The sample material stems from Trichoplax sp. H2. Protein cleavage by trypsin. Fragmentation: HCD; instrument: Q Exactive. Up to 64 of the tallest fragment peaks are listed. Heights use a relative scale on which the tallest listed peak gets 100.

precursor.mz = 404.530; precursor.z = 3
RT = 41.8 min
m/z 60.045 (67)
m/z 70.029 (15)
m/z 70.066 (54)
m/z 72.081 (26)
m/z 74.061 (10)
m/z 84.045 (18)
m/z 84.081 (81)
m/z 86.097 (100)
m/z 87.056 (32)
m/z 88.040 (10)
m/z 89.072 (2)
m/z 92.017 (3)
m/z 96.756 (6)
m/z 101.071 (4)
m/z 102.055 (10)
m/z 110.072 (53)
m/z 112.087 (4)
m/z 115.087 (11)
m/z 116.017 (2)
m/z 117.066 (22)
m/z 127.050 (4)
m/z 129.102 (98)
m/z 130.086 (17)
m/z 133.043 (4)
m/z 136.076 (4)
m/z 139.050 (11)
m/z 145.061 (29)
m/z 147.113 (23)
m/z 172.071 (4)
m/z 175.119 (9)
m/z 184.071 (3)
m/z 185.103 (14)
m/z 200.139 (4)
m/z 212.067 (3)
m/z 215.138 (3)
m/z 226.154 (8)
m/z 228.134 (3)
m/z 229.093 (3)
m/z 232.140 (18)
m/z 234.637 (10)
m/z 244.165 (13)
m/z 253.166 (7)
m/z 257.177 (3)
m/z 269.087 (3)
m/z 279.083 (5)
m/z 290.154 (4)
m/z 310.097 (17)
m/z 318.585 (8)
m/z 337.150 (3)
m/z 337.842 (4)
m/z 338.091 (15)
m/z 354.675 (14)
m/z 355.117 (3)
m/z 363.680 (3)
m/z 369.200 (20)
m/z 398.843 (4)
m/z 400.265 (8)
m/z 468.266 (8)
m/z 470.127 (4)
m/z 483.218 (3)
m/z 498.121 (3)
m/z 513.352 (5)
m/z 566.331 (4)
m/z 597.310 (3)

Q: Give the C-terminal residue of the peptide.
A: It is arginine (R).

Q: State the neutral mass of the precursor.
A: 1210.568 Da = 3 × (m/z − 1.00728).

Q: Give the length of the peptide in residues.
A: It has 11 residues.

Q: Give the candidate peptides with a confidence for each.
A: SGNNLEEVHGR (secure, 99%)

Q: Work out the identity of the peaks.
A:
ion	m/z
a1	60.05
imm. V	72.08
imm. E-H2O	84.05
imm. L/I	86.10
imm. N	87.06
imm. E	102.06
imm. H	110.07
imm. R-NH3	112.09
a2	117.07
b2-H2O	127.05
b2	145.06
internal-GN	172.07
y1	175.12
y3++	185.10
internal-NL-CO	200.14
internal-NL	228.13
internal-NN	229.09
y2	232.14
y4++	234.64
y5-H2O++	290.15
y6-H2O++	354.68
y6++	363.68
y3	369.20
y4	468.27
y5	597.31

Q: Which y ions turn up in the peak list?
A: y1, y2, y3, y4, y5 and y6.

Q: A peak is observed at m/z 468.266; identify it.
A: The identity of the m/z 468.266 peak is y4: the last 4 residues (VHGR), charge 1+.

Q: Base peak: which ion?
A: The ion observed at m/z 86.097 is imm. L/I. It represents the immonium ion of leucine or isoleucine.